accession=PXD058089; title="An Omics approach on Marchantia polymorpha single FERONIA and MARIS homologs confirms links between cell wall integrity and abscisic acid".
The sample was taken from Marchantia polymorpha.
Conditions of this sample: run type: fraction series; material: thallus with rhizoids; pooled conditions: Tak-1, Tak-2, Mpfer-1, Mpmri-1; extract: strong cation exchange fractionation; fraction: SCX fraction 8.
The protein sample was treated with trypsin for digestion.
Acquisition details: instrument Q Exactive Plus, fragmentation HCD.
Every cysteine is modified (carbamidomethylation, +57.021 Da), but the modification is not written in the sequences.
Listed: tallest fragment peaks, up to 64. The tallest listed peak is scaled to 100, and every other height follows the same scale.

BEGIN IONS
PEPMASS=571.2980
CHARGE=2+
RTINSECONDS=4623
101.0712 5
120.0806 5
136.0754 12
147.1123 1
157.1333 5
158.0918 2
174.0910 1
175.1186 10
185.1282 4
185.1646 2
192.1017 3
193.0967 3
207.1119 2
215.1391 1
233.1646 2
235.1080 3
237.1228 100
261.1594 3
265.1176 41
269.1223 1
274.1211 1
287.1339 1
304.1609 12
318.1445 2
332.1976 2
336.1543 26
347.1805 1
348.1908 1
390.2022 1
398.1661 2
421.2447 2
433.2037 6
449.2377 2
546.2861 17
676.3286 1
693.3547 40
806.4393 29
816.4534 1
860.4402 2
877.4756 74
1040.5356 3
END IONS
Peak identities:
imm(F) 120.08
imm(Y) 136.08
int(AL-CO) 157.13
y1-NH3 158.09
y1 175.12
int(AL) 185.13
int(YA-CO) 207.11
int(LF-CO) 233.16
int(YA) 235.11
a2 237.12
int(LF) 261.16
b2 265.12
y2-NH3 287.13
y2 304.16
b3-H2O 318.14
int(ALF) 332.20
b3 336.15
y5(2+) 347.18
int(YAL) 348.19
int(FLE) 390.20
a4 421.24
y3 433.20
b4 449.24
y4 546.29
y5-NH3 676.33
y5 693.35
y6 806.44
y7 877.48
y8 1040.54
Call: TYALFLEER
Reliability: high, 99%
Mods: none
Formula: C53H80N12O16
Calculated monoisotopic mass: 1140.5815 Da
Bonds covered: 8 of 8
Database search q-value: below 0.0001
Taxon: Marchantia polymorpha
Precursor neutral mass: 1140.581 Da
Stretches of unproven order: none